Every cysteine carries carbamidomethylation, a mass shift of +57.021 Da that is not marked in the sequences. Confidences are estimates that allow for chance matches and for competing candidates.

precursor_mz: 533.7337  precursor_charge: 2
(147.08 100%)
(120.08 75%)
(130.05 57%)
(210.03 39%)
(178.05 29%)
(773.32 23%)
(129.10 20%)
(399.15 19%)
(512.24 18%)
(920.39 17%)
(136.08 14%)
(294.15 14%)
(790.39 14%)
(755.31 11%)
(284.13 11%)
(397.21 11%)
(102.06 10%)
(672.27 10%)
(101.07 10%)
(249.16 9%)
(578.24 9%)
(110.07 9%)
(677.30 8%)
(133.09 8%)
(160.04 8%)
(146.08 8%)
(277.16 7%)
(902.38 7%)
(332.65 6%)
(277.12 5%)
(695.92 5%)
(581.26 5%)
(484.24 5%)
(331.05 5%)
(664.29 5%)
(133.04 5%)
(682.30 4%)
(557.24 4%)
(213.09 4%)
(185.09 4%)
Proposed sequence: DPGEICTFQ (confidence 99%)
Calculated monoisotopic mass: 1065.4437 Da
Precursor mass error: +8.6 ppm
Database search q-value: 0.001
Taxon: Homo sapiens
Order not fixed by the main ion series: D1-P2, G3-E4
Peak identities: 101.07 Imm-Q, 102.06 Imm-E, 120.08 Imm-F, 130.05 y1-NH3, 133.04 Imm-C(cam), 147.08 y1, 185.09 a2, 213.09 b2, 277.12 y2-NH3, 284.13 int PGE, 294.15 y2, 397.21 int PGEI, 399.15 b4, 484.24 a5, 512.24 b5, 557.24 int PGEIC, 672.27 b6, 755.31 b7-H2O, 773.32 b7, 902.38 b8-H2O, 920.39 b8

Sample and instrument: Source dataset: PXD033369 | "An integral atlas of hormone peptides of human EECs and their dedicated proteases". The origin of the sample is Homo sapiens. The peptides went into the measurement without being digested by a protease. Measurements were performed with Orbitrap Exploris 480 as the instrument.